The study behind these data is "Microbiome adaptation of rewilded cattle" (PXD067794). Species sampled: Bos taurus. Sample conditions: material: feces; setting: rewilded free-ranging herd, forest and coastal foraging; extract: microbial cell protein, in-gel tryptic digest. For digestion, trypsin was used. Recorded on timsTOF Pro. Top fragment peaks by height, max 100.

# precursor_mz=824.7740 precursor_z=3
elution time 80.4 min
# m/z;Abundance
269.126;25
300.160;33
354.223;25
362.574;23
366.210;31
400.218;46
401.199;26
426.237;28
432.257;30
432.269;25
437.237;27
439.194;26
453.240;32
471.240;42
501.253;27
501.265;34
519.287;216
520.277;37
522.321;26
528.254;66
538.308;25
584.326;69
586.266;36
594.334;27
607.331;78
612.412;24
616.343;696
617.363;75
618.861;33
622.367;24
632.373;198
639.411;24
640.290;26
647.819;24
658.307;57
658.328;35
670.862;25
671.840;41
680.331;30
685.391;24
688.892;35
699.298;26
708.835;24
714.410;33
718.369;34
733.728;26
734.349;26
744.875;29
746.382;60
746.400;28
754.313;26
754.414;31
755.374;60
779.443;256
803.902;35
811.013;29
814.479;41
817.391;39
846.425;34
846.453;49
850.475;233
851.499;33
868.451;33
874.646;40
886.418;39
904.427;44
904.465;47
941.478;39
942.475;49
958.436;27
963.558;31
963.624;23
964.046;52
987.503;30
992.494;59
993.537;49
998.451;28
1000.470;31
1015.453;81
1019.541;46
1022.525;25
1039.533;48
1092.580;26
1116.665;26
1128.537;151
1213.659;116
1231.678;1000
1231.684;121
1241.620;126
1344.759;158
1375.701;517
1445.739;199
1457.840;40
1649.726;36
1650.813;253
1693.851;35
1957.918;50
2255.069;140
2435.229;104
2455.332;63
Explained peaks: 432.257 is y4, 519.287 is y5 +S, 632.373 is y6 +I, 779.443 is y7 +F, 850.475 is y8 +A, 963.558 is y9 +L, 1231.678 is y12 +PNG, 616.343 is y12^2, 1344.759 is y13 +L, 1457.840 is y14 +I, 401.199 is b4, 658.307 is b7 +GAE, 886.418 is b9 +DL, 1015.453 is b10 +E, 1128.537 is b11 +I, 1241.620 is b12 +L, 1693.851 is b17, 1213.659 is y12-H2O, 607.331 is y12-H2O^2, 640.290 is b7-H2O, 269.126 is int. PNG, 471.240 is int. DLEI
Best hit: GIETGAEDLEILPNGLAFISSGLR
Estimated confidence: 99%
Mods: none; Chemical formula: C109H178N28O37; Theoretical neutral mass: 2471.2908 Da; Precursor error: +3.8 ppm; Share of listed intensity explained: 48%; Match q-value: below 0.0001; Organism: Bos taurus; Measured neutral mass: 2471.300 Da; Order not shown by the fragments: G1-T4, G5-E7, D8-L9, P13-G15, S21-R24